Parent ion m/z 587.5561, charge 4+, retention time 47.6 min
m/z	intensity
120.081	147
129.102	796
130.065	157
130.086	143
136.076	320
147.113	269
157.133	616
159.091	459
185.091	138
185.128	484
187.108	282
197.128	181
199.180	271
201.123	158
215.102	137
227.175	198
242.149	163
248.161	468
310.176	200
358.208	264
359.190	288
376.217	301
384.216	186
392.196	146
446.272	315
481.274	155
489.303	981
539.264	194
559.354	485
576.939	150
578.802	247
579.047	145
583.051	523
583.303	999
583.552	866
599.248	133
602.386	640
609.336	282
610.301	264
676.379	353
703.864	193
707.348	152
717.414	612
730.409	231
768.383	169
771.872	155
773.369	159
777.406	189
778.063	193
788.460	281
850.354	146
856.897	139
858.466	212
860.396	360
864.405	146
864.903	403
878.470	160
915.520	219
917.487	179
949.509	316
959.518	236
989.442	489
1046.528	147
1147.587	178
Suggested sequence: QLKQQWEMKTEEADLLQTK, probability 0.99
Modified residues: none
Error: +2.7 ppm
Explained intensity: 56%
Bond coverage: 13 of 18
From protein: Structural maintenance of chromosomes protein 2 (SMC2, O95347)
Residues: 714-732
Precursor neutral mass: 2346.195 Da
Interpreted peaks: 147.11 -> y1; 248.16 -> y2; 376.22 -> y3; 489.30 -> y4; 602.39 -> y5; 717.41 -> y6; 788.46 -> y7; 917.49 -> y8; 1046.53 -> y9; 1147.59 -> y10; 703.86 -> y12^2+; 768.38 -> y13^2+; 242.15 -> b2; 129.10 -> y1-H2O; 130.09 -> y1-NH3; 358.21 -> y3-H2O; 359.19 -> y3-NH3; 481.27 -> b4-NH3; 609.34 -> b5-NH3; 707.35 -> b11-NH3^2+; 771.87 -> b12-NH3^2+; 864.41 -> b14-H2O^2+; 864.90 -> b14-NH3^2+; 583.05 -> parent-H2O^4+; 583.30 -> parent-NH3^4+; 199.18 -> internal LL-CO; 227.18 -> internal LL; 159.09 -> immonium W; 583.55 -> parent-NH3^4+ iso1

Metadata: The biological material was derived from Homo sapiens. The digestion used trypsin. How were the ions fragmented? By HCD.